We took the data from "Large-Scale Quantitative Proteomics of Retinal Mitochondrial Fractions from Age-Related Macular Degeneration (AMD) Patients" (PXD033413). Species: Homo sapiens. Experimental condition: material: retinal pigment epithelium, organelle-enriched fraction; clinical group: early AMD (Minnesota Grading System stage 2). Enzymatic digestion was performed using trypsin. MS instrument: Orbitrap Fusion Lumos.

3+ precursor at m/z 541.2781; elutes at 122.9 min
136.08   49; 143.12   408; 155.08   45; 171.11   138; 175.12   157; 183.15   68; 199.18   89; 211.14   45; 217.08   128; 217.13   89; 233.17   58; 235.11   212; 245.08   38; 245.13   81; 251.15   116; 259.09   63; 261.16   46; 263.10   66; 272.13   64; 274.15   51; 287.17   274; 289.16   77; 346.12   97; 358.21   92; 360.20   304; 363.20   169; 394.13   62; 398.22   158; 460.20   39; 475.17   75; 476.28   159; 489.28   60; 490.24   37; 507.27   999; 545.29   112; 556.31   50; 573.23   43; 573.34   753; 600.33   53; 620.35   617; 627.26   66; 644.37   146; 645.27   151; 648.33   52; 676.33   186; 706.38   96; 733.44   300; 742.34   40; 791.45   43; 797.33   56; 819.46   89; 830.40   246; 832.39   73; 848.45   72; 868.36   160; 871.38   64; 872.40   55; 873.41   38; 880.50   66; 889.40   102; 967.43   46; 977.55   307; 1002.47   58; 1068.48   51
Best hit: AVTDEEPFLIFANR
Reliability: 99%
Molecular formula: C74H112N18O23; Theoretical neutral mass: 1620.8148 Da; Cleavages seen: 9 of 13; Organism: Homo sapiens; Precursor neutral mass: 1620.812 Da
Annotation:
175.12 y1
289.16 y2
360.20 y3
507.27 y4
620.35 y5
733.44 y6
880.50 y7
977.55 y8
489.28 y8^2
171.11 b2
645.27 b6
742.34 b7
889.40 b8
1002.47 b9
272.13 y2-NH3
490.24 y4-NH3
545.29 y9-NH3^2
627.26 b6-H2O
871.38 b8-H2O
143.12 a2
217.08 int(TD)
217.13 int(PF-CO)
233.17 int(FL-CO)
245.08 int(DE)
245.13 int(PF)
259.09 int(EE)
261.16 int(FL)
346.12 int(TDE)
358.21 int(PFL)
475.17 int(TDEE)